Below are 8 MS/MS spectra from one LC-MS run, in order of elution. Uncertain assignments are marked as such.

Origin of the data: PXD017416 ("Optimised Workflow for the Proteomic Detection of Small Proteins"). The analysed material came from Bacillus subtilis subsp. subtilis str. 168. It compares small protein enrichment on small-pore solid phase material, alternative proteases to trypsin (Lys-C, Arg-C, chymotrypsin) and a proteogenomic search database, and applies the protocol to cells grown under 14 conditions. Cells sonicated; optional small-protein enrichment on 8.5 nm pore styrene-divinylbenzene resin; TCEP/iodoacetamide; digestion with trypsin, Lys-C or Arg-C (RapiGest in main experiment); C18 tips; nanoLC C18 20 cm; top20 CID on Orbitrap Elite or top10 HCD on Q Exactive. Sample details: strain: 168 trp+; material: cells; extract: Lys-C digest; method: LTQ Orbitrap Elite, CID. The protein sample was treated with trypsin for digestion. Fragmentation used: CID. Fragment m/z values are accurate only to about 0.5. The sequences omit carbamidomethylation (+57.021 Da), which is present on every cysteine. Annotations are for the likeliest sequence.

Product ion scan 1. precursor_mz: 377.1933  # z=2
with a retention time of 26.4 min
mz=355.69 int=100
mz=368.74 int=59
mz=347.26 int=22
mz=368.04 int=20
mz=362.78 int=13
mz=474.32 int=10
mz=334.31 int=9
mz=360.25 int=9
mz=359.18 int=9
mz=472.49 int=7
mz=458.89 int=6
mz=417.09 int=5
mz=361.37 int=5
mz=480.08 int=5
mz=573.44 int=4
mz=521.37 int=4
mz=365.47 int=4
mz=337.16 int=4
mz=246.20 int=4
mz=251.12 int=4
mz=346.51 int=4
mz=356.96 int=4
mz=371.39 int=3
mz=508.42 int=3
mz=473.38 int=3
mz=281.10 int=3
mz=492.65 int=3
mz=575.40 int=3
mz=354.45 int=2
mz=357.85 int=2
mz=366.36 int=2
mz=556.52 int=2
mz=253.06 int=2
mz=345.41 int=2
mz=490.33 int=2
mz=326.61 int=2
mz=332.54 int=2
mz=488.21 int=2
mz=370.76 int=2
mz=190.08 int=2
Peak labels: -
ID: none found

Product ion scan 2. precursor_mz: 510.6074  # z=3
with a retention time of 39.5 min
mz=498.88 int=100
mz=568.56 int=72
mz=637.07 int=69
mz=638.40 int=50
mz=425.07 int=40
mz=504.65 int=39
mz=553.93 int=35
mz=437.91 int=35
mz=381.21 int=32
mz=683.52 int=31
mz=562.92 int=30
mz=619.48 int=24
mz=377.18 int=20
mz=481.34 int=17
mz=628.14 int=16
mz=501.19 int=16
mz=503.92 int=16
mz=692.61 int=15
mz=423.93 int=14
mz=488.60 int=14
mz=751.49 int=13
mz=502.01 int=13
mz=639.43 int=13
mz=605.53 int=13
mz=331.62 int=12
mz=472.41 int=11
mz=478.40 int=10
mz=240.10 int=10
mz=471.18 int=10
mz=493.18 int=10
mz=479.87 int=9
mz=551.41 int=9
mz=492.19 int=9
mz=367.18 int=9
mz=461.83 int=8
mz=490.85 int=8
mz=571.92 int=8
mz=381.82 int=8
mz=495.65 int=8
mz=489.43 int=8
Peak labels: y4 (551.41), y5 (638.40), y6 (751.49), y8²⁺ (503.92), y9²⁺ (568.56), y10²⁺ (637.07), y10³⁺ (425.07), b9²⁺ (571.92), b2-H2O (240.10), b3-H2O (377.18), b7-H2O²⁺ (437.91), b8-H2O²⁺ (481.34), b9-H2O²⁺ (562.92), b10-H2O²⁺ (619.48), b11-H2O²⁺ (683.52), a3 or y6-H2O²⁺ (367.18), p-H2O³⁺ (504.65), y5 iso1 (639.43)
ID: EQHERVLSYIQK - 0.99

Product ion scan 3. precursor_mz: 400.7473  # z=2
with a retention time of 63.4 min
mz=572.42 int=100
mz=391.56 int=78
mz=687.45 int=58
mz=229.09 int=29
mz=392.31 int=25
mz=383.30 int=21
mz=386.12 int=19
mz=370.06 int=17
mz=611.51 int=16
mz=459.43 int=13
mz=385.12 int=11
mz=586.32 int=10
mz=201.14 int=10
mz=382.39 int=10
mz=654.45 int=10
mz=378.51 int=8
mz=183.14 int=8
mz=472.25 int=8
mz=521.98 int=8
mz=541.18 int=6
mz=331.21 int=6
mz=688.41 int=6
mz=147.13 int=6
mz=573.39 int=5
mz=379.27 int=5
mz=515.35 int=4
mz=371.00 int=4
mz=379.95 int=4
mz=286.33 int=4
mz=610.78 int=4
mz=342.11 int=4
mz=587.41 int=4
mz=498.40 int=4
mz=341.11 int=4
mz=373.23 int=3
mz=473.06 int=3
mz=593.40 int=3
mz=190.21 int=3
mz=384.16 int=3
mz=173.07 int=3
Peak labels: y1 (147.13), y3 (331.21), y4 (459.43), y5 (572.42), y6 (687.45), b2 (229.09), b3 (342.11), b5 (541.18), b6 (654.45), a2 (201.14), p-H2O²⁺ (391.56), y5 iso1 (573.39), y6 iso1 (688.41)
ID: IDLQALK - 0.90

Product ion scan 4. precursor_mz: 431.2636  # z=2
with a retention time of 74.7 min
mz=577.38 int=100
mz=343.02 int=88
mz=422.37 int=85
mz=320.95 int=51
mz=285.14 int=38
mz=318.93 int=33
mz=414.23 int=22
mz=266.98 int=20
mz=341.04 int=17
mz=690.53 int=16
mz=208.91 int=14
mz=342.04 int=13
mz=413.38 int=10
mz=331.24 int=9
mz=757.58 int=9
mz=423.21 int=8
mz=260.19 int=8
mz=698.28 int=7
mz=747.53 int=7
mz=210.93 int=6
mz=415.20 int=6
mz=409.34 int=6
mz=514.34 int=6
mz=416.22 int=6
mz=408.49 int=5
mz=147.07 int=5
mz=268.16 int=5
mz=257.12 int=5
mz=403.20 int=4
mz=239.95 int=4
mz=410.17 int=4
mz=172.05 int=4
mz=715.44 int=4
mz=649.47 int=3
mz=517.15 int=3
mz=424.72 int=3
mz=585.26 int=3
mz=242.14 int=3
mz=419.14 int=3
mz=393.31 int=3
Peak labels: y1 (147.07), y2 (260.19), y3 (331.24), y5 (577.38), y6 (690.53), y7 (747.53), b2 (172.05), b3 (285.14), b7 (715.44), y2-H2O (242.14), y4-NH3 (413.38), b4-H2O (414.23), b5-NH3 (514.34), b6-NH3 (585.26), a3 (257.12), p-H2O²⁺ (422.37)
ID: NGLFVALK - 0.95

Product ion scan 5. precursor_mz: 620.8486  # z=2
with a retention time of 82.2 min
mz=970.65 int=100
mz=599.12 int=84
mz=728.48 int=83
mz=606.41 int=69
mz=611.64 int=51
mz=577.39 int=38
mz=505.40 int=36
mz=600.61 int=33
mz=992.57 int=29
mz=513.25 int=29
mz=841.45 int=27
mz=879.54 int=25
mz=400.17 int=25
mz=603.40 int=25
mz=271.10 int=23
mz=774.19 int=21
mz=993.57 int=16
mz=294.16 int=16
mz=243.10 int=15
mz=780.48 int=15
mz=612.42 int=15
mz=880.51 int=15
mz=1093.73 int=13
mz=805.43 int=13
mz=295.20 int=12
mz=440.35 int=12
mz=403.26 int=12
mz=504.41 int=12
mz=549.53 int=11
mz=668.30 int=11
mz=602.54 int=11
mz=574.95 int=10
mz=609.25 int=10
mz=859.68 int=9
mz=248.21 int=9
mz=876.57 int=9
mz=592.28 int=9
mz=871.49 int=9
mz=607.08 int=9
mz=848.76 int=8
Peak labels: -
ID: unknown

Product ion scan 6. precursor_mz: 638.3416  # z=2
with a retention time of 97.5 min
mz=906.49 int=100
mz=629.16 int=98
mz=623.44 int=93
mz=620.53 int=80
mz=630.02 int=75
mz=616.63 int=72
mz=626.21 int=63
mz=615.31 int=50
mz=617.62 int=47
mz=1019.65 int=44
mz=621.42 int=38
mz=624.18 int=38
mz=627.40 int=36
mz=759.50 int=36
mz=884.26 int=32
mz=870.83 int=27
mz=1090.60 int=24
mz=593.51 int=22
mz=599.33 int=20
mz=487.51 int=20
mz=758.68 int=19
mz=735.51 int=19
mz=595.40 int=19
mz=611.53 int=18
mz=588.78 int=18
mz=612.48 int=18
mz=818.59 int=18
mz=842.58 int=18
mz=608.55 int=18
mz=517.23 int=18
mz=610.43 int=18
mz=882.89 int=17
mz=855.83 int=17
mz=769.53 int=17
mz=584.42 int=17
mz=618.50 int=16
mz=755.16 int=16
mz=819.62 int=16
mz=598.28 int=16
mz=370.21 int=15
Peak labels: y6 (759.50), y7 (906.49), y8 (1019.65), y9 (1090.60), b4 (370.21), b5 (517.23), p-H2O²⁺ (629.16)
ID: GQAIFEPISWK - 0.80

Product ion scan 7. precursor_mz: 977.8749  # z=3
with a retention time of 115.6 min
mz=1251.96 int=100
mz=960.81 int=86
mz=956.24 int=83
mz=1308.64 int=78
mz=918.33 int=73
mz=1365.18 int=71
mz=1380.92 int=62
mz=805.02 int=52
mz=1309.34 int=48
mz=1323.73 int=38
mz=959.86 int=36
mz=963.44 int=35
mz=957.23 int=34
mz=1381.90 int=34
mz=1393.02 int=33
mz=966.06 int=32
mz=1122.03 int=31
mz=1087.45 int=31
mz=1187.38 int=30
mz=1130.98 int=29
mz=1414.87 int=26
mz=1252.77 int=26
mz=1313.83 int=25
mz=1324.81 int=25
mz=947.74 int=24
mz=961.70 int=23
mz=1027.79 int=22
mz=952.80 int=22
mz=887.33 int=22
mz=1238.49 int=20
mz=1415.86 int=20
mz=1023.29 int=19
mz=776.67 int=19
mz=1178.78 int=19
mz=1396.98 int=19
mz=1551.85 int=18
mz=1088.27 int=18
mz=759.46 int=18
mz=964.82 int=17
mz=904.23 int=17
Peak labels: y12 (1323.73), y13 (1380.92), b9 (1027.79), b12 (1313.83), b13 (1414.87), b14 (1551.85), b14²⁺ (776.67), b15²⁺ (805.02), b17²⁺ (918.33), b19²⁺ (1023.29), b20²⁺ (1087.45), b21²⁺ (1130.98), b22²⁺ (1187.38), b23²⁺ (1251.96), b24²⁺ (1308.64), b25²⁺ (1365.18), y7 or y14²⁺ (759.46), y12 iso1 (1324.81), y13 iso1 (1381.90), b13 iso1 (1415.86)
ID: LFMPIRVAVTGQTHGPELPQSIELIGK - 0.99

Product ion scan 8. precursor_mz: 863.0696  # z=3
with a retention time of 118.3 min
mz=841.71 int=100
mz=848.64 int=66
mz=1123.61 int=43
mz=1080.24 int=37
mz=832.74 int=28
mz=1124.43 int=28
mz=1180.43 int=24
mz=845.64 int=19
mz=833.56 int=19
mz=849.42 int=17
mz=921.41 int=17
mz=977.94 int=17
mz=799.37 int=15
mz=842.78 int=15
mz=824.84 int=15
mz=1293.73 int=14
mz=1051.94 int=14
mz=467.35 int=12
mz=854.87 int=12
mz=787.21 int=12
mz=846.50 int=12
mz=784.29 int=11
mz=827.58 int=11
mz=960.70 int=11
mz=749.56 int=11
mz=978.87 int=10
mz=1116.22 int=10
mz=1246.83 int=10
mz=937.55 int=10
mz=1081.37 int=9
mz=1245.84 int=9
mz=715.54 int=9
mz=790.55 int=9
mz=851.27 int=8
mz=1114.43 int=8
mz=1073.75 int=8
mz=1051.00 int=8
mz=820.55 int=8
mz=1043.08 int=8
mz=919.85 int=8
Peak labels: -
ID: unidentified